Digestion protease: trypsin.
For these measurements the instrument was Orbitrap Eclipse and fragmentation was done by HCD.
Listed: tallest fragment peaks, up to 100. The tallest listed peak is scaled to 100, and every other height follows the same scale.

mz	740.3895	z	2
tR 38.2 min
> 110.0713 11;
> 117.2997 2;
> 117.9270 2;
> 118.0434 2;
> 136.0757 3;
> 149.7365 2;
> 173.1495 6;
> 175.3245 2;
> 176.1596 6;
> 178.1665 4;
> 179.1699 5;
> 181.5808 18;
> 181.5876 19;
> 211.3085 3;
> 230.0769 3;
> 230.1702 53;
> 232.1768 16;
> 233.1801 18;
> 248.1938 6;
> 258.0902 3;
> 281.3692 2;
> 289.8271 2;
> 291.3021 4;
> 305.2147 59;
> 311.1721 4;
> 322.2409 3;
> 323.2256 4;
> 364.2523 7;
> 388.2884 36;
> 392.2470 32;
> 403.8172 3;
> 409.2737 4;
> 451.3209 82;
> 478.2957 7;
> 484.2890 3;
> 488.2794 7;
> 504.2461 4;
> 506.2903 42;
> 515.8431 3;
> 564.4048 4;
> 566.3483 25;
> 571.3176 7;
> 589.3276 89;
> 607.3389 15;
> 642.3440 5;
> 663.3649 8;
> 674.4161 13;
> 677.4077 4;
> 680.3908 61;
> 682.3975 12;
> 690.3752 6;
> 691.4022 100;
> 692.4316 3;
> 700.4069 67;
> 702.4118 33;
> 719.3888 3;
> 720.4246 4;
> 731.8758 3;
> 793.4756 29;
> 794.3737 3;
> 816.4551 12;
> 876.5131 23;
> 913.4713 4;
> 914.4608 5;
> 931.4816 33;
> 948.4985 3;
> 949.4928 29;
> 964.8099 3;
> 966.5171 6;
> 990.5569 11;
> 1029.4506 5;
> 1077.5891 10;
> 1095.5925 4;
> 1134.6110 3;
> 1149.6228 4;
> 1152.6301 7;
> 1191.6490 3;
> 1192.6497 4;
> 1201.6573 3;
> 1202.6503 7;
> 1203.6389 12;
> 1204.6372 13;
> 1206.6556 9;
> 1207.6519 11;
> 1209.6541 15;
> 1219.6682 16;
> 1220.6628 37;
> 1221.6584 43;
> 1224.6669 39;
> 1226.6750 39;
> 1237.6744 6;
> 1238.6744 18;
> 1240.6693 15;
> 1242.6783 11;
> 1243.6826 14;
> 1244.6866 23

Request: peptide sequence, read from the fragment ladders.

Given a precursor m/z of 740.3895 and a charge of 2+, the neutral mass equals 1478.764 Da.

The y ions, taken from the C-terminus, build up from water plus a proton (19.018):
y1 451.3209: +432.3031 = K(+304.21)
y2 566.3483: +115.0274 = D
y3 680.3908: +114.0425 = N
y4 793.4756: +113.0848 = L/I
Between the last y ion and the whole peptide (MH+): 686.30 = an unresolved gap

b ions: N-terminus first, starting mass one proton (1.007):
b1 392.2470: +391.2397 = S with the terminal +304.21
b2 506.2903: +114.0433 = N
b ion 1029.4506: +523.1603 = an unresolved gap
From: last b ion; to: whole peptide (MH+ - H2O); difference: 432.31 = K(+304.21)

Joining the ladders at b 506.2903 and y 793.4756: 181.01 = T(+79.97)

The peptide comes out as [+304.2071]-SNT[+79.9663]INDK[+304.2071], calculated mass 1478.763 Da. The ladders do not distinguish L from I.

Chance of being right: 99%
Annotated peaks: 691.4022 = precursor-H3PO4^2+ | 589.3276 = b3-H3PO4 | 451.3209 = y1 | 680.3908 = y3 | 305.2147 = intact tag | 506.2903 = b2 | 931.4816 = b6-H3PO4 | 702.4118 = b4-H3PO4 | 392.2470 = b1 | 793.4756 = y4 | 566.3483 = y2 | 876.5131 = y5-H3PO4 | 816.4551 = b5-H3PO4 | 990.5569 = y6-H3PO4 | 663.3649 = y3-NH3 | 478.2957 = a2 | 488.2794 = b2-H2O | 364.2523 = a1 | 1029.4506 = b6 | 230.0769 = int. ND | 731.8758 = precursor-NH3^2+